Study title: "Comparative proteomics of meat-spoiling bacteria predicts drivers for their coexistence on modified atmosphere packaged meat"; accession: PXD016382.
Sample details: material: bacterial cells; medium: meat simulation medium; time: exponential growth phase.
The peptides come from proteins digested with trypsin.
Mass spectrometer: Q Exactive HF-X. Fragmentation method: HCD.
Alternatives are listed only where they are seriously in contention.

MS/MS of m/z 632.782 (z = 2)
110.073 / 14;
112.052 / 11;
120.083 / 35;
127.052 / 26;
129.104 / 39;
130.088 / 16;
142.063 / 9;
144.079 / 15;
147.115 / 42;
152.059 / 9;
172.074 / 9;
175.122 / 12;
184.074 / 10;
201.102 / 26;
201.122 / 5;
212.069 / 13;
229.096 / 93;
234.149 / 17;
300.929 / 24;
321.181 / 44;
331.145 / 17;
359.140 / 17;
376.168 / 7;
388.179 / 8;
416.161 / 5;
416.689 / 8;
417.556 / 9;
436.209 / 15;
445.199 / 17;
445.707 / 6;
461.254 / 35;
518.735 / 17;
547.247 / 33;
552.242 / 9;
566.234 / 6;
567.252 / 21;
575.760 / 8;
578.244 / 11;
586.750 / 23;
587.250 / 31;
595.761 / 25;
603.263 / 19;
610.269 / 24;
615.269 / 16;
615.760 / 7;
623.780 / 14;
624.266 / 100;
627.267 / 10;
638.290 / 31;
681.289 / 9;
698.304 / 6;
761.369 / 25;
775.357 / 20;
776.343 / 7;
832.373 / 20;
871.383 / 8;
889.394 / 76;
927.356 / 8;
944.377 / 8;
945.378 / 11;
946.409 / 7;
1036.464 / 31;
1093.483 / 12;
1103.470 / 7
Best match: [+57.0215]-NGFGGHAMDSSK
Estimated probability: 75%
Ions assigned: 110.073 imm. H | 120.083 imm. F | 129.104 y1-H2O | 130.088 y1-NH3 | 144.079 a1 | 147.115 y1 | 172.074 b1 | 201.102 a2 | 212.069 b2-NH3 | 229.096 b2 | 234.149 y2 | 321.181 y3 | 359.140 b3-NH3 | 376.168 b3 | 388.179 y7++ | 416.161 b4-NH3 | 416.689 y8++ | 436.209 y4 | 445.199 y9++ | 518.735 y10++ | 547.247 y11++ | 567.252 y5 | 623.780 prec-H2O++ | 624.266 prec-NH3++ | 627.267 b6 | 638.290 y6 | 681.289 b7-NH3 | 698.304 b7 | 775.357 y7 | 832.373 y8 | 871.383 y9-H2O | 889.394 y9 | 927.356 b9-NH3 | 944.377 b9 | 1036.464 y10 | 1093.483 y11